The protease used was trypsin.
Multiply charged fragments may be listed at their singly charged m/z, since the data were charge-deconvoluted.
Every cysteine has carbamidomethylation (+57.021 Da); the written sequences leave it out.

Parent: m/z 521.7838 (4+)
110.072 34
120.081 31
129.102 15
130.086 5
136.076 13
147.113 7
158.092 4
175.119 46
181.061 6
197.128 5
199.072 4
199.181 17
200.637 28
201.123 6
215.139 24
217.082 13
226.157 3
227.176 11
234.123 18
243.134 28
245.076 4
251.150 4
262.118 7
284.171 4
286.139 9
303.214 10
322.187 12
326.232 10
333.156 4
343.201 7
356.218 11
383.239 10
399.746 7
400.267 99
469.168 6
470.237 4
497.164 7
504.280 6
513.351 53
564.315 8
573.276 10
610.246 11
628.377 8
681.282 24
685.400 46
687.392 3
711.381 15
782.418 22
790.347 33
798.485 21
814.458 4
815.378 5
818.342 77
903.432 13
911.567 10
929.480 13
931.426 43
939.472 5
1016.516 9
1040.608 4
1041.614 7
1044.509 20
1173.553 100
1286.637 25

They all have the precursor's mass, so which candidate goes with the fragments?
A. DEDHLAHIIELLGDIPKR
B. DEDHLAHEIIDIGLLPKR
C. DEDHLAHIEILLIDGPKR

Option A.

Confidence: high, 99%
Fragment assignments:
1173.553,b(10)
400.267,y(3)
818.342,b(7)
513.351,y(4)
685.400,y(6)
175.119,y(1)
931.426,b(8)
110.072,imm. H
790.347,a(7)
243.134,internal IE
200.637,y(3)^2
1286.637,b(11)
681.282,b(6)
215.139,internal IE-CO
798.485,y(7)
1044.509,b(9)
199.181,internal II-CO
903.432,a(8)
217.082,a(2)
322.187,internal HLA
227.176,internal II
356.218,internal IIE
610.246,b(5)
303.214,y(2)
911.567,y(8)
383.239,y(3)-NH3
286.139,internal LGD
1016.516,a(9)
628.377,y(5)
497.164,b(4)
399.746,y(7)^2
343.201,y(6)^2
469.168,a(4)
251.150,internal HL
245.076,b(2)
158.092,y(1)-NH3
1040.608,y(9)
226.157,internal PK